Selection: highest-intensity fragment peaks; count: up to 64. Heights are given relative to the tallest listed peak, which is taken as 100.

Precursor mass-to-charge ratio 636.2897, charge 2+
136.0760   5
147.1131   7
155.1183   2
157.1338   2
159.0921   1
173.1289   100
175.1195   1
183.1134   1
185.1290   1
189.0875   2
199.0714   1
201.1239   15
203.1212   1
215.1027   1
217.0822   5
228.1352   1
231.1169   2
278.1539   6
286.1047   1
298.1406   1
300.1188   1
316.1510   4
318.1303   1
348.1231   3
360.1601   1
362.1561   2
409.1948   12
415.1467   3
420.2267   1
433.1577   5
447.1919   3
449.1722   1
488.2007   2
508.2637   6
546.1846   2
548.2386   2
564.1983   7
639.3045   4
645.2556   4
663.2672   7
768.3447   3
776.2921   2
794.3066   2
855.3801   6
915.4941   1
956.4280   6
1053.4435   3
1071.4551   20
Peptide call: TVDTSEMVMMK - very high, 99%
Calculated mass: 1270.5607 Da
Mass error: +3.2 ppm
Measured neutral mass: 1270.565 Da
Order not shown by the fragments: T1-V2
Fragment ions: y(1) 147.1131, y(2) 278.1539, y(3) 409.1948, y(4) 508.2637, y(5) 639.3045, y(6) 768.3447, y(7) 855.3801, y(8) 956.4280, y(9) 1071.4551, b(2) 201.1239, b(3) 316.1510, y(9)-18 1053.4435, b(2)-18 183.1134, b(3)-18 298.1406, a(2) 173.1289, internal TS 189.0875, internal DT-18 199.0714, internal MV-28 203.1212, internal VD 215.1027, internal DT 217.0822, internal MV 231.1169, internal TSE-18 300.1188, internal TSE 318.1303, internal SEM 348.1231, internal EMV 360.1601, internal MVM 362.1561, internal DTSE 433.1577, internal SEMV 447.1919, internal TSEM 449.1722

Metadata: Sample organism: Bombyx mori. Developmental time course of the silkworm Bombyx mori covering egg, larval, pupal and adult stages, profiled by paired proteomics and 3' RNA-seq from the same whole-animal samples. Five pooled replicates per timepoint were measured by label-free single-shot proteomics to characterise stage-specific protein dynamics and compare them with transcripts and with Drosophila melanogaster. The sample: material: whole animal; time: pupa, day 3 post-pupation; stage: pupa. Proteins were subjected to digestion with trypsin. The peptide ions were fragmented by HCD; the mass spectrometer was Orbitrap Exploris 480.